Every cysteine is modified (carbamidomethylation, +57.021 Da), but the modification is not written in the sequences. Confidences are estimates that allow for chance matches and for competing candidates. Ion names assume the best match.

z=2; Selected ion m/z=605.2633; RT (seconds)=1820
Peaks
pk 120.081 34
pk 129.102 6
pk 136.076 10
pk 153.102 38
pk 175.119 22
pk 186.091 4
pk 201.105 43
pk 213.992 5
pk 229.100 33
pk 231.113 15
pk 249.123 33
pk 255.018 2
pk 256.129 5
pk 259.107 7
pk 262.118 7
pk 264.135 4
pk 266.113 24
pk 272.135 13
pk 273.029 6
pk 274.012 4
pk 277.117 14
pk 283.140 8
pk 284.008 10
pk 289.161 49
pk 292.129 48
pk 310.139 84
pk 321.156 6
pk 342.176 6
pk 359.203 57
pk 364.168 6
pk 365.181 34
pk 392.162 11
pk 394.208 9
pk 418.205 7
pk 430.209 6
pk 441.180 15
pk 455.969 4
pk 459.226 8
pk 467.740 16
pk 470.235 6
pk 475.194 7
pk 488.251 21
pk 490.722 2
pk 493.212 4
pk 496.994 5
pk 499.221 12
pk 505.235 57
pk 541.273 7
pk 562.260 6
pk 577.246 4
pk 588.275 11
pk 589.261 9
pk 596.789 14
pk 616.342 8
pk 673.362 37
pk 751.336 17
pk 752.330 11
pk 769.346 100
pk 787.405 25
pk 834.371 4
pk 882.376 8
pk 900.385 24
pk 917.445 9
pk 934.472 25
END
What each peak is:
136.076,Imm-Y
175.119,y(1)
201.105,int PM-CO
229.100,int PM
272.135,y(2)-NH3
289.161,y(2)
292.129,b(3)-H2O
310.139,b(3)
392.162,int PMY
418.205,y(3)
441.180,b(4)
493.212,int TPMY
499.221,y(8)^2
505.235,y(4)
588.275,y(5)-H2O
589.261,y(5)-NH3
751.336,y(6)-H2O
769.346,y(6)
882.376,y(7)-H2O
900.385,y(7)
Top candidate: [Gln->pyro-Glu]-QTPMYTSENR (prob. 99%)
PTMs: cyclisation to pyroglutamate on the N-terminus
Explained intensity: 50%
Backbone bonds with an ion: 7 of 9
Protein: Factor associated with metabolism and energy (CCDC198, Q9NVL8)
Protein's organism: Homo sapiens
Residues whose order the peaks leave open: Q1-T2, Y5-T6

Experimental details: The sample originates from Homo sapiens. Fragmentation used: HCD.